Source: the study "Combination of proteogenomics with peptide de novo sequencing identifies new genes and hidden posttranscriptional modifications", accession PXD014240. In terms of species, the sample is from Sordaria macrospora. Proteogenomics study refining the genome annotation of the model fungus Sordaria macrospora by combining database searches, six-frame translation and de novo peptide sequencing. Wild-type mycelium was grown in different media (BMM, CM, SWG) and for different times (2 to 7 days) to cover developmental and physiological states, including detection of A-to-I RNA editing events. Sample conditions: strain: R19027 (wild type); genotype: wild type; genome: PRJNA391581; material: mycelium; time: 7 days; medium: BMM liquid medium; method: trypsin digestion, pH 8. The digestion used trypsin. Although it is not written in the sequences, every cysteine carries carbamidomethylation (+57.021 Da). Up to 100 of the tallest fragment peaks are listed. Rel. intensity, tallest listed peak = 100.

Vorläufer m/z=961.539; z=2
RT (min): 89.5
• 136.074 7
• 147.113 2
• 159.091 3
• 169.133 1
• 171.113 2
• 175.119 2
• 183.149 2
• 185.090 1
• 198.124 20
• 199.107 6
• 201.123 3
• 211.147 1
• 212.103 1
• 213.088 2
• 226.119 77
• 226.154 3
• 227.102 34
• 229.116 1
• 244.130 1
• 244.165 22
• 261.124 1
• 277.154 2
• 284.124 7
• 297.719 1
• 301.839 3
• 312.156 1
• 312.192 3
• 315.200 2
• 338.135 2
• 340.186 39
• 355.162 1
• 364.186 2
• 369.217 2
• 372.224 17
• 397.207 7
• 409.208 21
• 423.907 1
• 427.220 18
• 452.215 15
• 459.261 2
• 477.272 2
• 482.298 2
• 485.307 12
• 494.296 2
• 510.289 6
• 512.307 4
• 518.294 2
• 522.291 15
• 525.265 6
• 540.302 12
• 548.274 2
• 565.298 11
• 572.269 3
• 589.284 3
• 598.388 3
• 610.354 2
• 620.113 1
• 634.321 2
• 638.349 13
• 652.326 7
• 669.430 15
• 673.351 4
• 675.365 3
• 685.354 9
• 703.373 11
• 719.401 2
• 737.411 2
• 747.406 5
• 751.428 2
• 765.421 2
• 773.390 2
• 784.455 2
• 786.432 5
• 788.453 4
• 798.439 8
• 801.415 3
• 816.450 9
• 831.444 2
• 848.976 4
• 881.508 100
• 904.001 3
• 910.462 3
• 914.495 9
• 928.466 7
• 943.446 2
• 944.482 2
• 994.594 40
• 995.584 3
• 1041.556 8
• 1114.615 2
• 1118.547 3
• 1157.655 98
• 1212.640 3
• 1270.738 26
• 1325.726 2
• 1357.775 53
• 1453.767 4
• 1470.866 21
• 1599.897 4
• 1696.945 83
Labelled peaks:
147.11	y1
244.17	y2
315.20	y3
372.22	y4
485.31	y5
598.39	y6
669.43	y7
784.46	y8
881.51	y9
994.59	y10
1157.66	y11
1270.74	y12
1357.78	y13
1470.87	y14
1599.90	y15
1696.95	y16
848.98	y16++
226.12	b2
452.22	b4
565.30	b5
652.33	b6
765.42	b7
928.47	b8
1041.56	b9
226.15	y2-H2O
904.00	y17-H2O++
548.27	b5-NH3
634.32	b6-H2O
747.41	b7-H2O
910.46	b8-H2O
198.12	a2
171.11	internal-IG
185.09	internal-PD-CO
199.11	internal-PE-CO
201.12	internal-LS
213.09	internal-PD
227.10	internal-PE
277.15	internal-IY
284.12	internal-PDA
340.19	internal-PEL
355.16	internal-QPE
364.19	internal-SIY
397.21	internal-LPDA
427.22	internal-PELS
477.27	internal-LSIY
510.29	internal-PDAII
540.30	internal-PELSI
136.07	imm. Y
Best hit: PQPELSIYLPDAIIGAPK
Certainty: very high, 99%
Mods: none; Molecular formula: C90H144N20O26; Share of listed intensity explained: 81%; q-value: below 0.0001; Neutral mass: 1921.063 Da; Residues the ladder does not order: P1-Q2